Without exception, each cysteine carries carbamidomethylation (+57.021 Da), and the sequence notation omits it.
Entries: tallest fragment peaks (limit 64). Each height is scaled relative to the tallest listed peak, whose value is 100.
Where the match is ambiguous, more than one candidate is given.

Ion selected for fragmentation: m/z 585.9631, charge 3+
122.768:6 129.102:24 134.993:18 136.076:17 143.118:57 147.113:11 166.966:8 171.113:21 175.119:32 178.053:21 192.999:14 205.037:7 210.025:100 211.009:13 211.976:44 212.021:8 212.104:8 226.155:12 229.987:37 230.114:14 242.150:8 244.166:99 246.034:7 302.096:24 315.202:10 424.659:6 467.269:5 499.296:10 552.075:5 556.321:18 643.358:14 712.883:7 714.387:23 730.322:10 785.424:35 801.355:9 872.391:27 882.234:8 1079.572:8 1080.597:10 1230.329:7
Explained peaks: 175.119 = y1 | 499.296 = y5 | 556.321 = y6 | 643.358 = y7 | 714.387 = y8 | 785.424 = y9 | 730.322 = b7 | 801.355 = b8 | 872.391 = b9 | 212.104 = int(GPG) | 230.114 = int(AAS) | 242.150 = int(AAV) | 136.076 = imm(Y)
Best match: HYGGSLDAAVAASGPGVAR (confidence 99%)
PTMs: none
Calculated mass: 1754.8700 Da
Matched intensity: 27%
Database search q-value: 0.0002
Source protein: Dihydrolipoamide acetyltransferaselike protein (LtaPh_2105601, A0A640KEZ3)
Location: 266-284

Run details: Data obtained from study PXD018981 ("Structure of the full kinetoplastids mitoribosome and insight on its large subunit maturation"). The study's record names Leishmania tarentolae and Trypanosoma cruzi cruzi. Digested with trypsin. The instrument used was Q Exactive.